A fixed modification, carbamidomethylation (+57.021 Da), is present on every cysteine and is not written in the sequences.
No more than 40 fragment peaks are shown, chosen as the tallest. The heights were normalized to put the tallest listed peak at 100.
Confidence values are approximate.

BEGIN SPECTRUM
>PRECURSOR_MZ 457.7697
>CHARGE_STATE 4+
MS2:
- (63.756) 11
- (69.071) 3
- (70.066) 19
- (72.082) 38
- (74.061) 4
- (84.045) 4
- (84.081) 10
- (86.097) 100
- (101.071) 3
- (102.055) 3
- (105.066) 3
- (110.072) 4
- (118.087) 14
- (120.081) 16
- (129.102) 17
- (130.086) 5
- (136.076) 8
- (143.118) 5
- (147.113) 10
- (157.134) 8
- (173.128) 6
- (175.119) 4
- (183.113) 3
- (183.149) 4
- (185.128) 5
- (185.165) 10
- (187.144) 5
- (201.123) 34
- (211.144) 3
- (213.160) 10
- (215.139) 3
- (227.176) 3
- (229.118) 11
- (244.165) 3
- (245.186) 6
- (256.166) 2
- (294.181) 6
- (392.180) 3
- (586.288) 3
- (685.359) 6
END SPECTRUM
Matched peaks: none made
Match: no reliable match
Observed mass: 1827.050 Da

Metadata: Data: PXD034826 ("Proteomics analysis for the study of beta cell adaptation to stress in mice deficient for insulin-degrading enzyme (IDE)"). The sample under study is from Mus musculus. The sample: strain: NOD; material: pancreatic islets. Protein digestion was performed with trypsin. These spectra were measured on timsTOF. The peak lists were processed by MaxQuant, which moves fragments of known charge to their 1+ m/z.